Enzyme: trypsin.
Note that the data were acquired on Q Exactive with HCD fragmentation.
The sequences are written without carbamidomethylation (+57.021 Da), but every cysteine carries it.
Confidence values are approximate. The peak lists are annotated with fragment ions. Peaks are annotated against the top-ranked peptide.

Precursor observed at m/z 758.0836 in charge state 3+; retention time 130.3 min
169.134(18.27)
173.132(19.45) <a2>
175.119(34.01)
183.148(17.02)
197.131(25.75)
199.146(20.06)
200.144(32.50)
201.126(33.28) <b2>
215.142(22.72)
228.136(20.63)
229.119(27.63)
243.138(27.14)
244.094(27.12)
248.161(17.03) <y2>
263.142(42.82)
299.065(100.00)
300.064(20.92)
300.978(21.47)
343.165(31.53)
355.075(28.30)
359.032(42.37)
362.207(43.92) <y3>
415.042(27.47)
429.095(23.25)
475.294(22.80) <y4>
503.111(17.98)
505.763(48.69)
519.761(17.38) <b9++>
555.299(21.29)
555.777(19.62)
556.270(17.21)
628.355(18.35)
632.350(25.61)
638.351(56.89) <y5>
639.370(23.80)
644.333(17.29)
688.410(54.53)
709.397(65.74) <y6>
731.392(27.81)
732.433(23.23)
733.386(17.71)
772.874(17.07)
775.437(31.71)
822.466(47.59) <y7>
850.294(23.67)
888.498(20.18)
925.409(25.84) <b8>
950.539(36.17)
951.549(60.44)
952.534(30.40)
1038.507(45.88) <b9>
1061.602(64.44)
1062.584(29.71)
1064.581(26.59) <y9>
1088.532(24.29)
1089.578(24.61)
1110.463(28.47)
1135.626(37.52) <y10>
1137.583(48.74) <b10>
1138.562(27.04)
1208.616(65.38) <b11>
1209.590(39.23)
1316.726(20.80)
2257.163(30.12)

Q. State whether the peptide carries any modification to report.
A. Negative.

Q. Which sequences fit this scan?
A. {"VTNEMVHNLVAIELAYINTK": "firm"}